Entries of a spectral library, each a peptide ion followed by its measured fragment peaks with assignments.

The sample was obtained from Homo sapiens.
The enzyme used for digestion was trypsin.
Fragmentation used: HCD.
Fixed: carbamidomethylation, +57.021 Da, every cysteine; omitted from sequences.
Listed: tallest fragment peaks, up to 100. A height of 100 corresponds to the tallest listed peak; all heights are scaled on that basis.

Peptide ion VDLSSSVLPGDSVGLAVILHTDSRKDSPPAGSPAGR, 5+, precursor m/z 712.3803
155.082 : 3.3 = int. PG;
159.113 : 2.7;
169.098 : 3.1 = int. PA;
187.109 : 6.9 = a2;
201.124 : 3.7 = int. LS;
215.104 : 8.6 = b2;
242.150 : 3.0 = int. GLA;
244.093 : 2.3;
256.130 : 4.3 = int. SPA;
270.110 : 13.4 = int. PGD;
274.142 : 4.1 = int. SSV;
328.189 : 5.2 = b3;
339.130 : 5.6;
341.219 : 3.1 = int. VGLA;
343.163 : 5.6;
357.142 : 7.4 = int. PGDS;
361.172 : 2.6 = int. SSSV;
369.215 : 2.7;
383.193 : 4.2 = int. LPGD;
387.225 : 2.9 = a4;
397.206 : 4.1 = b4-H2O;
400.231 : 2.8 = y4;
405.219 : 6.5 = y9++;
415.221 : 3.6 = b4;
428.214 : 2.3 = int. KDSP;
438.193 : 4.2;
456.258 : 4.2;
474.259 : 4.5;
484.242 : 3.0 = b5-H2O;
496.279 : 4.9;
535.254 : 2.5;
544.283 : 3.4 = y6;
553.262 : 8.7;
557.261 : 2.8;
565.298 : 2.5;
571.274 : 12.5 = b6-H2O;
579.292 : 4.9 = y17+++;
583.315 : 2.7;
589.286 : 7.2 = b6;
598.320 : 2.5;
615.328 : 2.7 = y7;
616.983 : 4.2 = y18+++;
621.667 : 3.2;
626.314 : 2.9;
652.335 : 9.6;
654.680 : 2.8 = y19+++;
660.359 : 2.3 = a7;
670.345 : 18.0 = b7-H2O;
685.615 : 6.1;
685.861 : 10.1;
686.113 : 10.9;
686.604 : 2.2;
687.702 : 5.4 = y20+++;
688.358 : 18.7 = b7;
690.116 : 62.6;
690.366 : 100.0;
690.617 : 87.8;
697.357 : 4.8;
702.369 : 4.5;
702.850 : 4.8;
703.351 : 5.4;
703.888 : 2.1;
718.387 : 10.2;
718.638 : 17.8;
718.887 : 11.9;
749.076 : 5.9 = y22+++;
749.752 : 3.7;
762.074 : 2.5;
765.424 : 3.6;
768.084 : 37.8 = y23+++;
783.423 : 5.4 = b8-H2O;
796.421 : 5.0;
797.434 : 3.5;
799.902 : 10.6 = y16++;
801.108 : 4.6 = y24+++;
801.437 : 16.2 = b8;
809.429 : 5.3 = y9;
830.118 : 7.0 = y25+++;
830.451 : 13.6 = y25+++ isotope;
859.924 : 2.3 = y17-NH3++;
868.437 : 20.6 = y17++;
868.789 : 8.3;
887.467 : 16.0 = y27+++;
896.462 : 14.7 = y10;
909.503 : 2.8;
913.817 : 5.9;
914.149 : 13.6;
914.802 : 4.8;
919.821 : 84.0 = y28+++;
924.972 : 12.2 = y18++;
931.500 : 3.9;
957.519 : 7.2 = y29+++;
975.513 : 2.8;
981.515 : 11.4 = y19++;
1031.052 : 9.4;
1066.570 : 11.9 = y21++;
1123.108 : 2.3 = y22++;
1123.611 : 3.6 = y22++ isotope;
1139.566 : 2.6;
1151.620 : 10.2 = y23++
Confidence: 99%

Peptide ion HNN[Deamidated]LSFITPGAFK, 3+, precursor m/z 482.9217
110.073 : 28.2 = imm H;
110.080 : 1.3;
120.082 : 84.8 = imm F;
127.088 : 1.8 = int. PG-CO;
129.103 : 11.8 = y1-H2O;
130.088 : 4.8 = y1-NH3;
142.124 : 1.1;
147.114 : 8.9 = y1;
155.083 : 14.8 = int. PG;
171.113 : 1.6 = int. TP-CO;
187.146 : 4.6 = int. IT-CO;
191.119 : 1.7;
198.125 : 2.8;
199.110 : 1.9 = int. TP;
201.125 : 1.2 = int. LS;
207.089 : 2.5;
207.114 : 4.9;
215.141 : 8.0 = int. IT;
226.120 : 33.3 = int. PGA;
226.618 : 4.4;
230.078 : 5.4 = int. NN[Deamidated];
233.167 : 7.0;
235.085 : 1.5 = b2-NH3;
238.121 : 1.3 = int. TPG-H2O;
252.111 : 21.7 = b2;
253.143 : 7.6;
256.131 : 2.5 = int. TPG;
260.152 : 22.9 = y5++;
261.131 : 1.1;
275.125 : 1.0 = b5-H2O++;
276.173 : 5.6 = y2-H2O;
284.133 : 1.2 = b5++;
294.184 : 23.8 = y2;
299.173 : 1.4;
309.159 : 2.4;
310.676 : 4.6 = y6++;
327.170 : 6.3 = int. TPGA;
343.163 : 1.7 = int. NN[Deamidated]L;
345.194 : 19.1;
349.128 : 11.0 = b3-H2O;
350.114 : 1.1 = b3-NH3;
354.159 : 1.6;
362.210 : 1.8 = int. FIT;
365.222 : 8.8 = y3;
367.139 : 31.7 = b3;
372.162 : 1.0;
373.190 : 13.9 = int. PGAF;
391.200 : 6.4;
412.186 : 2.5;
422.243 : 22.1 = y4;
428.982 : 1.2;
430.203 : 2.3;
436.162 : 1.5;
446.242 : 1.9;
452.229 : 5.9 = a4;
456.226 : 4.4;
463.201 : 1.5 = b4-NH3;
464.734 : 3.9 = b8++;
465.234 : 4.2 = b8++ isotope;
474.239 : 4.5;
480.226 : 19.1 = b4;
490.256 : 1.2;
501.284 : 5.6;
519.297 : 100.0 = y5;
531.235 : 1.3;
532.221 : 1.7;
549.246 : 52.0 = b5-H2O;
566.209 : 1.5;
567.257 : 32.0 = b5;
576.319 : 8.6;
583.226 : 1.7;
601.238 : 1.7;
602.244 : 1.8;
602.335 : 7.0 = y6-H2O;
620.345 : 53.8 = y6;
630.327 : 2.0;
651.295 : 1.7;
668.321 : 6.2;
669.316 : 2.5;
679.288 : 1.6;
686.330 : 13.5 = a6;
689.388 : 1.3;
696.315 : 34.7 = b6-H2O;
696.428 : 2.0;
714.327 : 48.2 = b6;
715.431 : 1.7;
733.430 : 12.1 = y7;
799.415 : 5.6 = a7;
827.412 : 12.1 = b7;
880.497 : 4.3 = y8
Confidence: 98%

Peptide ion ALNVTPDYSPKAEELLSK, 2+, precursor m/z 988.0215
129.103 : 5.0 = y1-H2O;
136.076 : 6.4 = imm Y;
147.113 : 4.6 = y1;
157.134 : 10.2 = a2;
185.129 : 15.1 = b2;
186.123 : 9.4 = int. NV-CO;
199.107 : 2.0 = int. TP;
200.103 : 4.7;
201.124 : 5.9 = int. VT;
213.087 : 1.8 = int. PD;
214.119 : 10.8 = int. NV;
226.155 : 3.5 = int. PK;
228.134 : 6.0 = int. LN;
232.129 : 2.1;
234.145 : 14.3 = y2;
242.150 : 1.8;
254.149 : 3.1;
265.118 : 3.6;
297.157 : 8.1 = int. NVT-H2O;
299.172 : 62.6 = b3;
310.176 : 1.8;
315.167 : 11.7 = int. NVT;
327.202 : 2.1 = int. LNV;
333.177 : 6.1;
347.228 : 6.6 = y3;
351.167 : 3.5;
353.221 : 2.0;
355.198 : 6.3;
368.194 : 8.0;
370.245 : 17.5 = a4;
376.151 : 3.5 = int. PDY;
382.207 : 4.2;
386.204 : 4.1;
398.240 : 20.5 = b4;
400.220 : 4.9;
410.239 : 3.5;
412.256 : 9.1;
430.214 : 2.0;
445.174 : 1.9;
446.262 : 6.2;
454.268 : 6.2;
460.315 : 2.0 = y4;
463.185 : 4.2 = int. PDYS;
464.251 : 4.6;
466.242 : 3.3;
471.296 : 6.7 = a5;
481.278 : 8.7 = b5-H2O;
482.262 : 9.9 = b5-NH3;
499.287 : 26.0 = b5;
528.319 : 2.0;
543.299 : 10.2;
577.297 : 5.4;
632.845 : 3.7 = y11++;
633.346 : 4.2 = y11++ isotope;
644.345 : 3.5;
656.383 : 10.2;
663.793 : 2.1;
664.803 : 4.1;
665.298 : 6.7;
668.363 : 6.0 = int. PKAEEL;
690.375 : 4.7;
718.399 : 3.5 = y6;
738.883 : 37.0 = y13++;
755.397 : 1.9;
757.427 : 6.3;
759.364 : 3.5;
781.447 : 7.3;
789.411 : 16.3 = y14++;
789.910 : 17.9 = y14++ isotope;
838.940 : 4.3 = y15++;
868.472 : 4.8;
887.458 : 2.0 = y16-NH3++;
888.417 : 2.1;
895.966 : 7.7 = y16++;
965.474 : 4.9;
966.497 : 3.6;
970.522 : 5.3;
979.019 : 3.3 = p-H2O++;
979.520 : 7.2 = p-NH3++;
1014.584 : 20.6 = y9;
1017.455 : 5.1;
1101.620 : 9.2 = y10;
1103.481 : 6.0;
1130.538 : 6.7;
1215.575 : 3.3;
1243.627 : 11.4;
1244.612 : 7.5;
1264.699 : 9.7 = y11;
1330.650 : 5.8;
1331.672 : 4.3;
1344.646 : 4.1;
1345.672 : 2.0;
1359.644 : 3.8;
1379.711 : 5.1 = y12;
1458.748 : 5.2 = y13-H2O;
1476.759 : 100.0 = y13;
1515.749 : 2.0 = b14;
1577.815 : 24.0 = y14;
1579.783 : 8.1;
1636.709 : 22.9
Confidence: 99%

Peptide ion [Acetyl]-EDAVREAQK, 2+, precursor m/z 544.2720
101.071 : 40.6 = imm Q;
102.055 : 26.2 = imm E;
110.071 : 30.5;
115.815 : 5.7;
116.070 : 11.0;
120.081 : 6.5;
125.987 : 6.1;
126.054 : 21.3;
129.102 : 90.2 = y1-H2O;
130.086 : 45.4 = y1-NH3;
144.065 : 43.7 = a1;
146.662 : 6.6;
147.113 : 100.0 = y1;
151.380 : 6.3;
151.604 : 7.2;
154.452 : 6.4;
156.077 : 6.9;
171.077 : 14.2;
173.794 : 6.4;
181.868 : 6.4;
194.262 : 7.1;
195.113 : 7.8;
209.104 : 11.7;
211.261 : 7.0;
216.097 : 12.0;
223.109 : 12.4;
239.155 : 7.2;
240.135 : 18.7;
241.083 : 19.0;
244.692 : 7.4;
257.161 : 15.8 = y2-H2O;
258.145 : 23.0 = y2-NH3;
259.093 : 18.2 = a2;
269.078 : 26.8 = b2-H2O;
275.173 : 21.7 = y2;
282.544 : 7.0;
287.088 : 28.7 = b2;
291.475 : 6.6;
315.203 : 12.4;
317.148 : 13.1;
324.128 : 6.6;
346.209 : 17.3 = y3;
358.126 : 19.8 = b3;
364.489 : 7.3;
368.915 : 6.9;
385.887 : 7.6;
387.395 : 6.5;
401.236 : 17.2 = y7++;
411.185 : 7.4;
411.323 : 7.2;
428.305 : 7.1;
449.863 : 6.4;
457.179 : 10.0;
483.842 : 10.7;
485.587 : 7.5;
501.625 : 7.0;
526.266 : 14.2;
535.266 : 55.1 = p-H2O++;
595.289 : 15.5 = b5-H2O;
608.525 : 7.7;
614.333 : 14.5 = y5-NH3;
631.366 : 12.3;
655.357 : 11.9;
672.384 : 15.0;
711.379 : 38.7;
724.332 : 12.3 = b6-H2O;
730.434 : 22.5 = y6;
742.355 : 19.6;
747.413 : 13.1;
749.325 : 6.6;
757.413 : 7.3;
770.394 : 10.0;
770.942 : 9.5;
784.448 : 24.8;
785.415 : 15.3;
795.363 : 27.5 = b7-H2O;
796.378 : 12.8;
801.455 : 44.5 = y7;
812.434 : 7.4;
813.377 : 71.5 = b7;
814.395 : 13.1;
846.471 : 7.9;
899.482 : 21.5;
913.469 : 15.5;
916.491 : 31.0 = y8;
923.447 : 14.9;
924.441 : 15.1;
941.435 : 73.9 = b8;
942.423 : 38.7;
959.492 : 15.2;
1054.259 : 11.1;
1072.661 : 7.9
Confidence: 99%